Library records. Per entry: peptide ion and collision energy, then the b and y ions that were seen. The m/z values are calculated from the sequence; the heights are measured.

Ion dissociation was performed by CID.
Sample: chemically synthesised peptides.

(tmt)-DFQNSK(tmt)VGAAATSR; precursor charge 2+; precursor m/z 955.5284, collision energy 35
345.197/4 b1+
434.236/2 y4+
492.266/2 b2+
505.273/3 y5+
576.310/1 y6+
588.849/2 y10++
620.324/3 b3+
633.331/9 y7+
639.366/2 b7++
645.870/1 y11++
667.877/1 b8++
703.396/3 b9++
709.899/2 y12++
732.400/6 y8+
734.367/4 b4+
738.914/6 b10++
774.433/6 b11++
783.433/100 y13++
821.399/1 b5+
824.957/4 b12++
868.473/5 b13++
1089.658/2 y9+
1176.690/5 y10+
1178.657/6 b6+
1277.725/7 b7+
1290.733/5 y11+
1334.747/2 b8+
1405.784/3 b9+
1418.791/2 y12+
1476.821/3 b10+
1547.858/2 b11+
1565.860/8 y13+
1735.938/4 b13+

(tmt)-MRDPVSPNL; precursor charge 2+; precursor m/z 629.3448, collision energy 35
246.145/11 y2+
343.198/75 y3+
361.211/9 b1+
414.734/13 b5++
430.230/44 y4+
449.243/25 y8++
458.250/40 b6++
506.776/13 b7++
517.312/18 b2+
529.298/5 y5+
563.797/100 b8++
632.339/9 b3+
729.392/2 b4+
741.378/4 y7+
828.460/33 b5+
897.479/44 y8+
915.492/38 b6+
1126.588/2 b8+

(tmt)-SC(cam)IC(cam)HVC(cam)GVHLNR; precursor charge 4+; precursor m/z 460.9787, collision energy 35
175.119/10 y1+
201.627/1 y3++
270.156/38 y4++
289.162/21 y2+
317.202/5 b1+
318.836/2 y8+++
319.690/5 y5++
348.201/4 y6++
364.522/25 y9+++
402.246/70 y3+
417.866/16 y10+++
428.216/58 y7++
444.207/49 b5++
455.561/14 y11+++
477.233/60 b2+
480.556/37 b10+++
493.741/21 b6++
508.904/9 y12+++
518.251/8 b11+++
539.305/38 y4+
546.280/100 y9++
573.756/17 b7++
590.317/34 b3+
602.267/70 b8++
626.295/32 y10++
638.373/25 y5+
651.801/66 b9++
682.837/2 y11++
695.395/10 y6+
720.331/11 b10++
750.348/19 b4+
855.425/15 y7+
887.406/1 b5+
954.494/2 y8+
986.475/1 b6+

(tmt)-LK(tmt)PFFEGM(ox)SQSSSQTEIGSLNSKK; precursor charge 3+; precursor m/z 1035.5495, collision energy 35
343.254/6 b1+
350.760/6 b2++
472.820/5 b4++
538.801/1 y10++
546.354/9 b5++
589.367/2 y5+
602.830/4 y11++
610.876/31 b6++
639.387/10 b7++
646.346/2 y12++
676.399/2 y6+
689.862/3 y13++
700.512/52 b2+
712.904/11 b8++
733.420/6 y7+
756.420/16 b9++
797.565/6 b3+
820.450/27 b10++
840.924/6 y16++
846.504/4 y8+
863.966/29 b11++
907.482/31 b12++
914.441/2 y17++
942.952/10 y18++
944.633/13 b4+
950.998/16 b13++
975.547/7 y9+
1007.473/6 y19++
1015.027/100 b14++
1065.551/14 b15++
1076.595/53 y10+
1081.008/29 y20++
1091.702/14 b5+
1130.072/2 b16++
1154.542/2 y21++
1186.614/7 b17++
1203.068/6 y22++
1204.653/24 y11+
1215.125/4 b18++
1220.744/34 b6+
1258.641/2 b19++
1277.766/9 b7+
1291.685/37 y12+
1372.204/2 b21++
1378.717/31 y13+
1381.697/9 y23++
1424.801/13 b8+
1465.749/35 y14+
1479.768/2 b23++
1511.833/5 b9+
1593.808/4 y15+
1639.892/7 b10+
1680.840/4 y16+
1726.924/4 b11+
1813.956/2 b12+
1884.897/4 y18+
1900.988/2 b13+

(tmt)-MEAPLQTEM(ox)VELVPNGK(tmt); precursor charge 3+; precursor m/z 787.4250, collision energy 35
322.700/1 y4++
376.276/9 y1+
433.297/1 y2+
490.253/4 b2+
542.832/9 y8++
547.340/1 y3+
561.290/4 b3+
616.350/1 y9++
644.393/100 y4+
658.343/3 b4+
680.871/3 y10++
731.395/3 y11++
743.461/16 y5+
771.427/4 b5+
851.966/4 y13++
856.545/3 y6+
899.486/3 b6+
900.492/3 y14++
985.588/3 y7+
1000.534/5 b7+
1084.656/1 y8+
1129.576/3 b8+
1231.692/1 y9+
1276.611/1 b9+
1375.680/1 b10+

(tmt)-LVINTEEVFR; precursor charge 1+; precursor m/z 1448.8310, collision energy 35
421.256/3 y3+
442.323/11 b2+
550.298/14 y4+
555.407/19 b3+
669.450/21 b4+
679.341/4 y5+
770.497/15 b5+
780.389/6 y6+
894.432/6 y7+
899.540/41 b6+
1007.516/6 y8+
1028.583/100 b7+
1106.584/5 y9+
1127.651/100 b8+
1274.719/70 b9+

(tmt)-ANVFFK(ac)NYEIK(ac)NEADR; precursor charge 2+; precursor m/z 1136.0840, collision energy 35
361.183/8 y3+
415.250/100 b2+
514.319/91 b3+
604.269/34 y5+
661.387/88 b4+
692.859/6 b9++
774.374/32 y6+
805.894/13 y12++
808.456/64 b5+
834.453/22 b11++
887.458/89 y7+
955.996/20 b13++
978.561/68 b6+
1016.501/32 y8+
1092.604/25 b7+
1179.564/24 y9+
1255.667/17 b8+
1293.607/43 y10+
1384.710/42 b9+
1463.713/39 y11+
1497.794/23 b10+
1610.781/20 y12+
1757.849/12 y13+
1970.961/8 y15+

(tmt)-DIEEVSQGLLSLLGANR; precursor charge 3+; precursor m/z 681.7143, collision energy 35
289.162/10 y2+
360.199/15 y3+
417.220/100 y4+
478.798/3 y9++
507.309/1 y10++
530.305/42 y5+
571.338/1 y11++
587.324/5 b3+
614.854/1 y12++
643.389/15 y6+
664.388/12 y13++
716.366/4 b4+
730.421/18 y7+
815.435/36 b5+
843.505/14 y8+
902.467/3 b6+
1013.610/4 y10+
1030.525/3 b7+
1087.547/3 b8+
1200.631/3 b9+
1313.715/1 b10+